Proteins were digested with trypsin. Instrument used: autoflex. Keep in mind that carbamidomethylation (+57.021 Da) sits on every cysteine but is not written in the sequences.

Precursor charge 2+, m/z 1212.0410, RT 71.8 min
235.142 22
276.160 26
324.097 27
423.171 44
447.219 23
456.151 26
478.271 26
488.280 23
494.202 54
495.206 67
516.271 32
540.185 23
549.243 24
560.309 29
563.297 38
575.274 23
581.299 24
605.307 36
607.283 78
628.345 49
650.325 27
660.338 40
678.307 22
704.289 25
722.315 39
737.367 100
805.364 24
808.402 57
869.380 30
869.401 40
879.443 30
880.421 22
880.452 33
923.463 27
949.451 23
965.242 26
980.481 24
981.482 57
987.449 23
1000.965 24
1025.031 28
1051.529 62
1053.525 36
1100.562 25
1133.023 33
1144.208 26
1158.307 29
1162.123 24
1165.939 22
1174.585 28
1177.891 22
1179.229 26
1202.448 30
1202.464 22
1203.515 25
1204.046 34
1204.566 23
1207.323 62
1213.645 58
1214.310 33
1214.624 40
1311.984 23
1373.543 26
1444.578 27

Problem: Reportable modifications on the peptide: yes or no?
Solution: No, nothing to report.

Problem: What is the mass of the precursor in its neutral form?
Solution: 2422.067 Da, from (m/z − 1.00728) × 2.

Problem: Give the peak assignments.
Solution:
| m/z | ion |
|---|---|
| 276.160 | y2 +EK |
| 563.297 | y5 +SSL |
| 650.325 | y6 +S |
| 737.367 | y7 +S |
| 808.402 | y8 +A |
| 879.443 | y9 +A |
| 980.481 | y10 +T |
| 1051.529 | y11 +A |
| 1000.965 | y19(2+) |
| 324.097 | b2 +CY |
| 423.171 | b3 +V |
| 494.202 | b4 +A |
| 607.283 | b5 +L |
| 722.315 | b6 +D |
| 869.380 | b7 +F |
| 1203.515 | precursor-17(2+) |
| 447.219 | int(ALDF) |
| 880.452 | y9 M+1 |

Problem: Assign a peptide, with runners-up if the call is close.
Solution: CYVALDFENEMATAASSSSLEK 99%

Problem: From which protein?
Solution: Actin, alpha skeletal muscle (ACTA1, P68133), residues 219 to 240 (not unique: other genes encoding it, 3).

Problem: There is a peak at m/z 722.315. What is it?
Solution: That's b6 at m/z 722.315, in other words the first 6 residues (CYVALD), charge 1+.